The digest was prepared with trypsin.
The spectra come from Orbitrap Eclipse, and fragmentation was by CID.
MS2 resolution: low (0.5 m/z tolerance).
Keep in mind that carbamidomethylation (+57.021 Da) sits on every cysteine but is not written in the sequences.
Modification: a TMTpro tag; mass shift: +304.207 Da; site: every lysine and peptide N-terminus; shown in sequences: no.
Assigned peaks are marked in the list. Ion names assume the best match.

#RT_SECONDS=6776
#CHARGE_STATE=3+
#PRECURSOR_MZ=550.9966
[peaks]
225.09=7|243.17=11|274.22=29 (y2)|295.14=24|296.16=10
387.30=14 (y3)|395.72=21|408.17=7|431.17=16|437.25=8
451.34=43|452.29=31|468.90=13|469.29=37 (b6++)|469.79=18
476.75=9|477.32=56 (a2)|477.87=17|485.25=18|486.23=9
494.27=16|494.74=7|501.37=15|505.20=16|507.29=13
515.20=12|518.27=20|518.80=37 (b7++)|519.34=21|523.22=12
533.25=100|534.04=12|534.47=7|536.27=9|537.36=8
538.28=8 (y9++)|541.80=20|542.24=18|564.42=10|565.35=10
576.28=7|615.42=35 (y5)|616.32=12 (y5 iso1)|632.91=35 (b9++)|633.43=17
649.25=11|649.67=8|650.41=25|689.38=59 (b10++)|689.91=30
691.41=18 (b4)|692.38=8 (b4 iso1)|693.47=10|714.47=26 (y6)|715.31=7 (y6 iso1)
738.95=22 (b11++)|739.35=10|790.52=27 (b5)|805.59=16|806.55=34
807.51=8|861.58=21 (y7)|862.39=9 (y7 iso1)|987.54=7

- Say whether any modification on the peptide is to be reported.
  No, none to report.

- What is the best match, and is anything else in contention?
  SIADVFVDLLVR (prob. 0.99)